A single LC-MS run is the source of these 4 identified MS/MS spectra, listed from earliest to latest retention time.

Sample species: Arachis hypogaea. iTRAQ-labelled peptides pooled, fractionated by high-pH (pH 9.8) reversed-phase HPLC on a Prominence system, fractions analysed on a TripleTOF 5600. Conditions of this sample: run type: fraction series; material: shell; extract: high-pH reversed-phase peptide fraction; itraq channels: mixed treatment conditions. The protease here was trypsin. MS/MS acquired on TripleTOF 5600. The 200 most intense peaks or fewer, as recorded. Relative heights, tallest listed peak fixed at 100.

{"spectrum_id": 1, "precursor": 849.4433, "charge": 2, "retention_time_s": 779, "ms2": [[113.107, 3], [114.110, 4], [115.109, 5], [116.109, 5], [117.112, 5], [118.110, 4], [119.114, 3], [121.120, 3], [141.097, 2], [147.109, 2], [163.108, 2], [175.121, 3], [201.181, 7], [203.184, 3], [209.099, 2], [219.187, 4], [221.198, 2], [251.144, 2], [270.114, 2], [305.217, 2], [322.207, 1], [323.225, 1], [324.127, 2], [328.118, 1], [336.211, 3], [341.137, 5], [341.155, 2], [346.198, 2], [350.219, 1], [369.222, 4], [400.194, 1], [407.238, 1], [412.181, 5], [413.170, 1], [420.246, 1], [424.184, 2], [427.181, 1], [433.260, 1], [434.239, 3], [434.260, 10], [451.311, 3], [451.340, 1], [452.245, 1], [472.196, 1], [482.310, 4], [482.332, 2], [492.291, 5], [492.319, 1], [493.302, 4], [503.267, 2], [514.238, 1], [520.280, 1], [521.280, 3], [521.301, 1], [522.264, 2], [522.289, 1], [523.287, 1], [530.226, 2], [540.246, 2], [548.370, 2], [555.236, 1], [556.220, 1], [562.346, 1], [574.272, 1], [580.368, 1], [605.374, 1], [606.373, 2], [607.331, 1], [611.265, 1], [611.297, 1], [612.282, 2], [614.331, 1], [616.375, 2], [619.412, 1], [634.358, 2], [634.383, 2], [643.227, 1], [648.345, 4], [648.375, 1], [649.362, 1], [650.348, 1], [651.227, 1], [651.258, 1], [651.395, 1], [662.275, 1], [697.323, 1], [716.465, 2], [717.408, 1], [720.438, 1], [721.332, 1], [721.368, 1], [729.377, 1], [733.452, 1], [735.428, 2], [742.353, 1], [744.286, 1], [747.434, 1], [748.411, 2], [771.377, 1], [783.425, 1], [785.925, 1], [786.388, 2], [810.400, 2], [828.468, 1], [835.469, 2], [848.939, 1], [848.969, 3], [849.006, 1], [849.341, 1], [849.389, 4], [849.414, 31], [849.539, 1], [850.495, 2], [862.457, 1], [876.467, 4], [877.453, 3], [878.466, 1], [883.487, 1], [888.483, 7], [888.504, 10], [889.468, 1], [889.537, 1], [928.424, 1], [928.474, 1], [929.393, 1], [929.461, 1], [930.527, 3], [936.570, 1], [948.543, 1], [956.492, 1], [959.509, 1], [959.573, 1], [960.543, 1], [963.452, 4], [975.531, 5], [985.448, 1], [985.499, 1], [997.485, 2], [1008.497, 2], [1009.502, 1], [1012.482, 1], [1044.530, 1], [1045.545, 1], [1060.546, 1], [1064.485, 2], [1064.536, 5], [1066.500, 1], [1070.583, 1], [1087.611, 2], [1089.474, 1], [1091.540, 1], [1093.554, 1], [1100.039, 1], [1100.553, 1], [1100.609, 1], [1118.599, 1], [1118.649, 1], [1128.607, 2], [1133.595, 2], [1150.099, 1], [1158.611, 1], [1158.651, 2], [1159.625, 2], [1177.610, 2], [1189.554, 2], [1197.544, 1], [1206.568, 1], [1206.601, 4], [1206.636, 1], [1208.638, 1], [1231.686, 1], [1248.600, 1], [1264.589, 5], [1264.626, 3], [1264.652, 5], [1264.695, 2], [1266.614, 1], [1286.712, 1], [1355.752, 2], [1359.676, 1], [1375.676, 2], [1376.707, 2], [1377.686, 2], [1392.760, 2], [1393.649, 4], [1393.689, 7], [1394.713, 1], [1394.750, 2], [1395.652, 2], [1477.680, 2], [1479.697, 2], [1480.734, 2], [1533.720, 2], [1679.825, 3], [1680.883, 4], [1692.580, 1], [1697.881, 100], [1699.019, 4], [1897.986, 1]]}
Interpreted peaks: y1 175.121, y4 492.291, y5 607.331, y6 721.368, y8 963.452, y9 1064.536, y10 1177.610, y11 1264.626, b1 434.260, b2 521.280, b3 634.383, b4 735.428, b8 1206.601, b10 1376.707, b3-H2O 616.375, b4-H2O 717.408, b6-H2O 959.509, b8-NH3 1189.554, b10-NH3 1359.676, a2 493.302, a3 606.373, prec 1697.881, cleaved tag 305.217, tag reporter 113.107, tag reporter 114.110, tag reporter 115.109, tag reporter 116.109, tag reporter 117.112, tag reporter 118.110, tag reporter 119.114, tag reporter 121.120
Call: (+304.21)-ESITNQNDVAFR
Reliability: fairly high
Could also be: none in contention
Formula: C65[13C]7H116N21[15N]O25 | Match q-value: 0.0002

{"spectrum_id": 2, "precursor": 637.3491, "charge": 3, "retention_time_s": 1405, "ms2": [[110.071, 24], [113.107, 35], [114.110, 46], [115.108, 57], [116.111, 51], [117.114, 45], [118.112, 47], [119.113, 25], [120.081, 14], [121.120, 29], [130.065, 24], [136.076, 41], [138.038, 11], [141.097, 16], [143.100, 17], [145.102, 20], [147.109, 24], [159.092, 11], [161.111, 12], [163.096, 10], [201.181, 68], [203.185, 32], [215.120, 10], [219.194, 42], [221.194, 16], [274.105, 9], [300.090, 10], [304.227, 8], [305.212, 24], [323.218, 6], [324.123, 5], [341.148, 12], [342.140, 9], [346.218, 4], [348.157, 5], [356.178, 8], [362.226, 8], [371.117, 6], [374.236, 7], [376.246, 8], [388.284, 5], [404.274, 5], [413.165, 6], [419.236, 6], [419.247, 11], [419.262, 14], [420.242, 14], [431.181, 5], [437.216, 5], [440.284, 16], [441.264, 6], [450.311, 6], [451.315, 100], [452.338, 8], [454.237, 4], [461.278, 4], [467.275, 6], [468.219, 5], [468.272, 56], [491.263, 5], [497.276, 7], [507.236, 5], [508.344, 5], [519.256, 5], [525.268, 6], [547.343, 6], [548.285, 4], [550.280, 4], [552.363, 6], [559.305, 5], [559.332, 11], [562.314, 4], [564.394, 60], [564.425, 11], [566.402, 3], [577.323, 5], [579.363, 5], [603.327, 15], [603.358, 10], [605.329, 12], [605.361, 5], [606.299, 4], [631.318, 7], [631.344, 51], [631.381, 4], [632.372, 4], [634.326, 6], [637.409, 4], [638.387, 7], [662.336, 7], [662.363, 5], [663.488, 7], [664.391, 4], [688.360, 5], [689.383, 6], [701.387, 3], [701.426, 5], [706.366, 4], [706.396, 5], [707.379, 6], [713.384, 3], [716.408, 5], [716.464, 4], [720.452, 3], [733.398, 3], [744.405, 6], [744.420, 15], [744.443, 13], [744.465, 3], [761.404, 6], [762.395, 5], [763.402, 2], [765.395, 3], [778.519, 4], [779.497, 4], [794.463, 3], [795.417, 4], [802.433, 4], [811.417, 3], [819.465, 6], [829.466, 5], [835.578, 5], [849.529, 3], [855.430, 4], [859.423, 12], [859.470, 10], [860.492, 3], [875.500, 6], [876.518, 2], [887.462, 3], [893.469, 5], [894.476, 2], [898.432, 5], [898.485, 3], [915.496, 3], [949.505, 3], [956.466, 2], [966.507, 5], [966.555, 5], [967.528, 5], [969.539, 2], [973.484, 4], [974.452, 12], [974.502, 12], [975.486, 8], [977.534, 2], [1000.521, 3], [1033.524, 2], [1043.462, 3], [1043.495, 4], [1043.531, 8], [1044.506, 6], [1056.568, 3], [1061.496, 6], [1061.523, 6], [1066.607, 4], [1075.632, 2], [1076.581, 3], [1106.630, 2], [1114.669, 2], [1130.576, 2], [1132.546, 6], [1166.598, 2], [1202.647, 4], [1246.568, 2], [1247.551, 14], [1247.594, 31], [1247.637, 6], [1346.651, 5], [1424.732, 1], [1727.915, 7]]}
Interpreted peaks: y1 451.315, y2 564.394, y5 849.529, y8 1166.598, b1 468.272, b2 631.344, b3 744.420, b6 1061.496, b7 1132.546, b8 1247.594, b9 1346.651, y10-H2O 1424.732, y10-NH3++ 713.384, b5-H2O 956.466, b6-H2O 1043.495, a1 440.284, imm. Y 136.076, cleaved tag 305.212, tag reporter 113.107, tag reporter 114.110, tag reporter 115.108, tag reporter 116.111, tag reporter 117.114, tag reporter 118.112, tag reporter 119.113, tag reporter 121.120
Call: (+304.21)-YYLDDSADVIK(+304.21)
Reliability: high
Could also be: none in contention
Formula: C73[13C]14H136N18[15N]2O27 | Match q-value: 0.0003

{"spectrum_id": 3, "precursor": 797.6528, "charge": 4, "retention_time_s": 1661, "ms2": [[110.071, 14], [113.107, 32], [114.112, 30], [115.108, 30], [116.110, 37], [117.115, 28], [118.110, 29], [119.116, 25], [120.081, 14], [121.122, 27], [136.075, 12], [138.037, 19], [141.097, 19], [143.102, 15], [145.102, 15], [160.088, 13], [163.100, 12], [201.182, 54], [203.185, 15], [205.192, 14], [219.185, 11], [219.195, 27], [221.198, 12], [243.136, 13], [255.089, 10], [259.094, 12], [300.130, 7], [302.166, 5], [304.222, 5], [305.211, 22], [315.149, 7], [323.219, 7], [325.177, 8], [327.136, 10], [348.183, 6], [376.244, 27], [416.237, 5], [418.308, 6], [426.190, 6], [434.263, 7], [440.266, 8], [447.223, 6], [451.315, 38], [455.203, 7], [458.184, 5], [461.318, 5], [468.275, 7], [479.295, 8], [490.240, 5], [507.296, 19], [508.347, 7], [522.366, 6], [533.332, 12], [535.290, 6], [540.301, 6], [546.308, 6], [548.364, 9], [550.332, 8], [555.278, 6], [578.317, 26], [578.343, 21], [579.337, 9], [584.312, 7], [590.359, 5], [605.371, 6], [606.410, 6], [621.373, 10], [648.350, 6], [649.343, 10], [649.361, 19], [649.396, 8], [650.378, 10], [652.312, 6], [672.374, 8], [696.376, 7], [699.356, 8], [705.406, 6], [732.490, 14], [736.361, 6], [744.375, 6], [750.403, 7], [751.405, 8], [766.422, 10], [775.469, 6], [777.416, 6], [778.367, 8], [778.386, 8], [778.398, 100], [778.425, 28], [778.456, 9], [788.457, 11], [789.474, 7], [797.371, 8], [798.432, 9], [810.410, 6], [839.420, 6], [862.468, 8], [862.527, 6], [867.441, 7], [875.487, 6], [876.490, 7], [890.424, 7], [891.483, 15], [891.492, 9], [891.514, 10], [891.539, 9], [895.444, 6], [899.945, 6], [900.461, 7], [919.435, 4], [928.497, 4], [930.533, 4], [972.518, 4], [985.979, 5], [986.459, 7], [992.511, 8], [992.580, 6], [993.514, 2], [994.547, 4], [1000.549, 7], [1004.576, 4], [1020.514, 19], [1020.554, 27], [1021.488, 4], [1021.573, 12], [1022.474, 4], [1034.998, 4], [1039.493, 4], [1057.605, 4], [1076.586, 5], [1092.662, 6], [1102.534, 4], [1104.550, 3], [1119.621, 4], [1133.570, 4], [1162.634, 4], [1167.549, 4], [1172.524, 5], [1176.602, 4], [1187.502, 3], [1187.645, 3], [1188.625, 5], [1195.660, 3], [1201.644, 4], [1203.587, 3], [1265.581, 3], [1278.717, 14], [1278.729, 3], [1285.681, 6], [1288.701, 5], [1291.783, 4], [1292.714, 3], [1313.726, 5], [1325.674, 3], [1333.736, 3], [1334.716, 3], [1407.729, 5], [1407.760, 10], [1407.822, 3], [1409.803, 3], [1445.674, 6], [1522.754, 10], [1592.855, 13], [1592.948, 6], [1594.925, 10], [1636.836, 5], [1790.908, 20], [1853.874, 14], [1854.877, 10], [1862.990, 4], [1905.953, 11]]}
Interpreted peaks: y1 451.315, y2 508.347, y5 862.527, y8 1285.681, y10++ 736.361, y16++ 1034.998, b1 376.244, b2 507.296, b3 578.317, b4 649.361, b5 778.398, b6 891.492, b7 1020.514, y6-NH3 992.580, y9-NH3 1325.674, y13-H2O++ 890.424, y14-NH3++ 919.435, a2 479.295, a3 550.332, a5 750.403, cleaved tag 305.211, tag reporter 113.107, tag reporter 114.112, tag reporter 115.108, tag reporter 116.110, tag reporter 117.115, tag reporter 118.110, tag reporter 119.116, tag reporter 121.122
Call: (+304.21)-AMAAEIEVVDGPNDEGEM(+15.99)FTRPGK(+304.21)
Reliability: fairly high
Could also be: none in contention
Formula: C122[13C]14H219N35[15N]2O46S2 | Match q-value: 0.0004

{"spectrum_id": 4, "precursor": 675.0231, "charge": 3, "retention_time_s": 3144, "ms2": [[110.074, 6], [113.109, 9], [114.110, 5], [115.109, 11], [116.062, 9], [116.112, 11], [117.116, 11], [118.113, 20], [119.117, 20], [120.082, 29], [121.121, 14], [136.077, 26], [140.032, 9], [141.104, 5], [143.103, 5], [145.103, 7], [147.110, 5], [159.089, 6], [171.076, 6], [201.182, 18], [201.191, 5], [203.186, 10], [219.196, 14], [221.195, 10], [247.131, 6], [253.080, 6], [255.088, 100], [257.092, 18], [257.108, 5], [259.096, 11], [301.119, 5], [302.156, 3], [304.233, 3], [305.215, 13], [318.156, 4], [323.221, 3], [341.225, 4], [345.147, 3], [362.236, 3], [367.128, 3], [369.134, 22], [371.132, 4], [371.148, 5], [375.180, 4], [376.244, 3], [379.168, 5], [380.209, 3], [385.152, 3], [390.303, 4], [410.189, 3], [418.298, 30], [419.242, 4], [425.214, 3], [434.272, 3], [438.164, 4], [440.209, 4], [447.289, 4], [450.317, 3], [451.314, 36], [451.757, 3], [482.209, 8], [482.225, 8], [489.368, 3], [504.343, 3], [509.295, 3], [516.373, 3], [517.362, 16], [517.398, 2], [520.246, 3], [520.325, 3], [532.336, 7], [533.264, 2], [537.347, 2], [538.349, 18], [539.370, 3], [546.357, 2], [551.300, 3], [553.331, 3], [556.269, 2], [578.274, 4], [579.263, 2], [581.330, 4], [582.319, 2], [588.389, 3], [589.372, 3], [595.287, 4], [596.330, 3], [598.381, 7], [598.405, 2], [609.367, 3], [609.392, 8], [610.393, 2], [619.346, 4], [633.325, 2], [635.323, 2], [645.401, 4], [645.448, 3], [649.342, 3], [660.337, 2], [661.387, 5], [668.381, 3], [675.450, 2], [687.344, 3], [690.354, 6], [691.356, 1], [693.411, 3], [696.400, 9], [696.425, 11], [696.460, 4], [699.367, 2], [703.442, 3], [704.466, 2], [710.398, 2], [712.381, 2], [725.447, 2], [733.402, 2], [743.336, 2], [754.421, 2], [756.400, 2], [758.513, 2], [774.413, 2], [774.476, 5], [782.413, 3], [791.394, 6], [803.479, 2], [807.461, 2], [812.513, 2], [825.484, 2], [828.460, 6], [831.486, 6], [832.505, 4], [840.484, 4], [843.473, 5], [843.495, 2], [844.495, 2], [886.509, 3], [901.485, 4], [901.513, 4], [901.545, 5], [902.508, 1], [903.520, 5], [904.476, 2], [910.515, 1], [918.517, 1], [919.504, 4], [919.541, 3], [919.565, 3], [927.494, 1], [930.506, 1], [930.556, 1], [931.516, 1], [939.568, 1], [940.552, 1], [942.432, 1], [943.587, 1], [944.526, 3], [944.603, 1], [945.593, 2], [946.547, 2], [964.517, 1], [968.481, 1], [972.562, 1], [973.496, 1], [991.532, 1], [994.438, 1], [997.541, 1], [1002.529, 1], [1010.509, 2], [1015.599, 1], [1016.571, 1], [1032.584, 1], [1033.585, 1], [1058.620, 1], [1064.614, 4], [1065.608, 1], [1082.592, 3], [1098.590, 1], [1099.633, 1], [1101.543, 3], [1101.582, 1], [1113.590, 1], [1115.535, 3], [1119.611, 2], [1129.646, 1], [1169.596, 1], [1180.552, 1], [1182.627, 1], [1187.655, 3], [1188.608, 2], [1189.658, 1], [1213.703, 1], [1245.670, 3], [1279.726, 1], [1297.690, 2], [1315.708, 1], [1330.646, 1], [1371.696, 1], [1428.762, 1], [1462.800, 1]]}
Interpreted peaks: y4 520.246, y5 633.325, y6 690.354, y7 791.394, y8 904.476, y9 991.532, b1 418.298, b3 546.357, b4 661.387, b5 774.476, b6 903.520, b7 1032.584, b8 1119.611, y9-H2O 973.496, b8-H2O 1101.582, b10-H2O 1315.708, a1 390.303, cleaved tag 305.215, tag reporter 113.109, tag reporter 114.110, tag reporter 115.109, tag reporter 116.112, tag reporter 117.116, tag reporter 118.113, tag reporter 119.117, tag reporter 121.121, y6 isotope 691.356
Call: (+304.21)-LAGDLEESITGLEESR
Reliability: fairly high
Could also be: none in contention
Formula: C78[13C]7H143N22[15N]O33 | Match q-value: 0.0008